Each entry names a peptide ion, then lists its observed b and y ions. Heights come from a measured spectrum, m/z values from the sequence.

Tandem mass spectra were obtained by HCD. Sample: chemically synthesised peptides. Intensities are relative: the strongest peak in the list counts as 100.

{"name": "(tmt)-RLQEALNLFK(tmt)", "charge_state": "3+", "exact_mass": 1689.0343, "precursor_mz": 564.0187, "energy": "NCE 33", "mzs": [193.639, 262.176, 314.211, 318.718, 375.739, 376.276, 378.732, 414.250, 470.793, 499.355, 523.344, 527.814, 584.356, 627.414, 636.428, 657.890, 750.471, 756.457, 827.494, 863.555, 934.592, 940.578, 1054.621, 1167.705], "intensities": [2, 2, 3, 3, 1, 44, 23, 28, 37, 1, 95, 100, 51, 1, 30, 10, 28, 3, 9, 6, 5, 8, 9, 2], "annotation": ["b1(2+)", "y2(2+)", "b3(2+)", "y3(2+)", "y4(2+)", "y1", "b4(2+)", "b5(2+)", "b6(2+)", "b2", "y2", "b7(2+)", "b8(2+)", "b3", "y3", "b9(2+)", "y4", "b4", "b5", "y5", "y6", "b6", "b7", "b8"]}

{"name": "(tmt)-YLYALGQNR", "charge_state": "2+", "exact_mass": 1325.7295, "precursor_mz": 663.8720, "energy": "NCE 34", "mzs": [175.119, 289.162, 393.234, 474.242, 506.318, 587.326, 658.363, 669.381, 740.418, 821.426, 853.502, 910.524, 934.510, 1038.582], "intensities": [82, 8, 97, 25, 70, 19, 53, 59, 100, 74, 59, 34, 80, 18], "annotation": ["y1", "y2", "b1", "y4", "b2", "y5", "y6", "b3", "b4", "y7", "b5", "b6", "y8", "b7"]}

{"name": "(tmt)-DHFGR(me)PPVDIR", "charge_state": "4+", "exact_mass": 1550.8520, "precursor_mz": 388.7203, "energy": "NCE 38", "mzs": [175.119, 241.632, 286.159, 288.203, 300.179, 315.166, 318.510, 343.677, 345.197, 348.706, 403.230, 428.735, 462.275, 477.261, 482.256, 502.298, 535.809, 599.351, 632.835, 696.404], "intensities": [26, 9, 6, 100, 2, 2, 8, 2, 56, 5, 8, 3, 7, 1, 20, 2, 4, 6, 1, 8], "annotation": ["y1", "b2(2+)", "b5(3+)", "y2", "y5(2+)", "b3(2+)", "b6(3+)", "b4(2+)", "b1", "y6(2+)", "y3", "b5(2+)", "y8(2+)", "b6(2+)", "b2", "y4", "y9(2+)", "y5", "b9(2+)", "y6"]}

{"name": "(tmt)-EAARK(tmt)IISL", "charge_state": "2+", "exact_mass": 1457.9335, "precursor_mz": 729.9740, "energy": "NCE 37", "mzs": [132.102, 219.134, 329.198, 359.213, 430.250, 479.834, 501.287, 507.827, 515.353, 550.871, 564.369, 620.911, 657.388, 664.427, 802.560, 958.661, 1029.698, 1100.735], "intensities": [2, 8, 3, 30, 13, 3, 12, 33, 5, 100, 83, 90, 21, 44, 17, 4, 6, 15], "annotation": ["y1", "y2", "b4(2+)", "b1", "b2", "y6(2+)", "b3", "b5(2+)", "y7(2+)", "y8(2+)", "b6(2+)", "b7(2+)", "b4", "b8(2+)", "y5", "y6", "y7", "y8"]}

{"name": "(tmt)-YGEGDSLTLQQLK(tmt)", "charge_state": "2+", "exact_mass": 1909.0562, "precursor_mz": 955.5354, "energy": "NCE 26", "mzs": [376.276, 393.234, 450.255, 489.360, 579.298, 617.418, 636.319, 745.477, 751.346, 838.378, 858.561, 951.462, 959.609, 1052.510, 1072.693, 1159.725, 1165.594, 1274.752, 1293.652, 1331.773, 1421.711, 1460.816, 1517.837, 1534.795], "intensities": [59, 29, 6, 27, 32, 23, 5, 25, 100, 9, 15, 18, 20, 20, 8, 66, 17, 4, 17, 19, 14, 3, 17, 16], "annotation": ["y1", "b1", "b2", "y2", "b3", "y3", "b4", "y4", "b5", "b6", "y5", "b7", "y6", "b8", "y7", "y8", "b9", "y9", "b10", "y10", "b11", "y11", "y12", "b12"]}

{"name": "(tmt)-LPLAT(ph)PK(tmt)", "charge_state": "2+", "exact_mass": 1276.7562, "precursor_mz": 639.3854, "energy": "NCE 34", "mzs": [343.254, 376.276, 440.307, 468.262, 473.328, 553.391, 624.428, 935.516], "intensities": [79, 9, 2, 5, 100, 8, 7, 7], "annotation": ["b1", "y1", "b2", "y6(2+)", "y2", "b3", "b4", "y6"]}

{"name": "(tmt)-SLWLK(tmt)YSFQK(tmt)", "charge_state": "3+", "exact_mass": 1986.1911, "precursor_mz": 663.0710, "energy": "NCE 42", "mzs": [317.202, 376.276, 430.286, 504.334, 543.857, 616.366, 625.389, 629.882, 651.403, 668.905, 686.424, 729.450, 738.435, 742.439, 779.463, 806.469, 836.005, 901.498, 1258.756, 1371.840], "intensities": [100, 81, 89, 45, 39, 86, 17, 19, 32, 21, 21, 43, 57, 5, 14, 7, 8, 48, 4, 5], "annotation": ["b1", "y1", "b2", "y2", "b5(2+)", "b3", "b6(2+)", "y6(2+)", "y3", "b7(2+)", "y7(2+)", "b4", "y4", "b8(2+)", "y8(2+)", "b9(2+)", "y9(2+)", "y5", "y6", "y7"]}

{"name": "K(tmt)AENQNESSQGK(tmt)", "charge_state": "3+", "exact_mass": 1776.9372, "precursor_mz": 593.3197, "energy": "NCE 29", "mzs": [324.698, 336.698, 368.214, 376.276, 400.727, 429.302, 433.297, 457.748, 522.270, 558.345, 561.356, 565.786, 609.302, 648.388, 672.388, 735.420, 800.446, 864.462, 914.489, 978.505, 1043.532], "intensities": [4, 6, 4, 20, 21, 17, 100, 14, 40, 29, 41, 7, 7, 59, 20, 70, 21, 17, 6, 7, 6], "annotation": ["y4(2+)", "b4(2+)", "y5(2+)", "y1", "b5(2+)", "b2", "y2", "b6(2+)", "b7(2+)", "b3", "y3", "b8(2+)", "b9(2+)", "y4", "b4", "y5", "b5", "y6", "b6", "y7", "b7"]}

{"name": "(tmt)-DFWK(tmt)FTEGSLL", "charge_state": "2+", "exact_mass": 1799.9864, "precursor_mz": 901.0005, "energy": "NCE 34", "mzs": [132.102, 245.186, 345.197, 492.266, 591.839, 642.363, 678.345, 706.884, 735.395, 778.911, 835.453, 1035.603, 1123.656, 1182.671, 1309.735, 1412.761, 1456.804, 1469.783], "intensities": [1, 4, 38, 16, 23, 29, 13, 58, 49, 100, 41, 7, 7, 4, 5, 2, 7, 2], "annotation": ["y1", "y2", "b1", "b2", "b5(2+)", "b6(2+)", "b3", "b7(2+)", "b8(2+)", "b9(2+)", "b10(2+)", "b4", "y8", "b5", "y9", "b7", "y10", "b8"]}

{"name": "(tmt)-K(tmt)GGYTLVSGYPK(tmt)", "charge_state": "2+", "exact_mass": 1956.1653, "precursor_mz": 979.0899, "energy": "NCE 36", "mzs": [376.276, 473.328, 539.837, 587.428, 589.371, 632.887, 636.392, 644.450, 661.398, 693.413, 701.471, 742.929, 780.445, 864.534, 879.514, 965.582, 992.598, 1078.666, 1093.646, 1177.734, 1264.767, 1321.788, 1370.752, 1484.851], "intensities": [14, 100, 7, 18, 6, 4, 7, 5, 10, 12, 4, 4, 17, 8, 7, 9, 4, 14, 2, 14, 5, 8, 3, 8], "annotation": ["y1", "y2", "b6(2+)", "b1", "b7(2+)", "b8(2+)", "y3", "b2", "b9(2+)", "y4", "b3", "b10(2+)", "y5", "b4", "y6", "b5", "y7", "b6", "y8", "b7", "b8", "b9", "y11", "b10"]}